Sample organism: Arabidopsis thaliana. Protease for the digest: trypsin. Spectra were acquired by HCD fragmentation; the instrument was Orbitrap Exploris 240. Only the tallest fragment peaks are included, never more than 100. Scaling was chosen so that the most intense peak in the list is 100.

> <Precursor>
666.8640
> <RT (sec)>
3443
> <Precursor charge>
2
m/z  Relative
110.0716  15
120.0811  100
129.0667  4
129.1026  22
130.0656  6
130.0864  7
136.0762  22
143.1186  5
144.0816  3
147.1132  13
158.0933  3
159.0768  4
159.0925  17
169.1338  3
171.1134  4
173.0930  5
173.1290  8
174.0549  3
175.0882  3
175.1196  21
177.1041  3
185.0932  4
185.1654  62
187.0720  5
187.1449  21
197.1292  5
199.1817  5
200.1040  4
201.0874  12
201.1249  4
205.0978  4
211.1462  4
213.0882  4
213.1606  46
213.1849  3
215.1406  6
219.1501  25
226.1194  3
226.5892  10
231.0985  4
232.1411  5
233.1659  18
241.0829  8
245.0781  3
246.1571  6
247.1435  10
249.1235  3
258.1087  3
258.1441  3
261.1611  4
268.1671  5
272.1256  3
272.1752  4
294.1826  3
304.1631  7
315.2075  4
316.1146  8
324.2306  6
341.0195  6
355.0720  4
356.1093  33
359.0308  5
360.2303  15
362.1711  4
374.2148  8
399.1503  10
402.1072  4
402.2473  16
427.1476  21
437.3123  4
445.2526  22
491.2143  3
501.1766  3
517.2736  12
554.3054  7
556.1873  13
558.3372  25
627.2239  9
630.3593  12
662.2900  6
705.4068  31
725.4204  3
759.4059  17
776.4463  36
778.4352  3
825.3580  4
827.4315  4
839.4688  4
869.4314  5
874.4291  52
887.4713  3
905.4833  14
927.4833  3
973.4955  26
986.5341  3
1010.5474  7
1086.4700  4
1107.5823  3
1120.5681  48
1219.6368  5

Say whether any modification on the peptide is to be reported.
No modifications to list.

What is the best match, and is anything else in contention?
IVFVDEIDAVGR, 0.99

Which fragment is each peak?
- 175.1196: y1
- 232.1411: y2
- 402.2473: y4
- 517.2736: y5
- 630.3593: y6
- 759.4059: y7
- 874.4291: y8
- 973.4955: y9
- 1120.5681: y10
- 1219.6368: y11
- 213.1606: b2
- 360.2303: b3
- 158.0933: y1-NH3
- 185.1654: a2
- 362.1711: int(FVD)
- 491.2143: int(FVDE)
- 120.0811: immonium F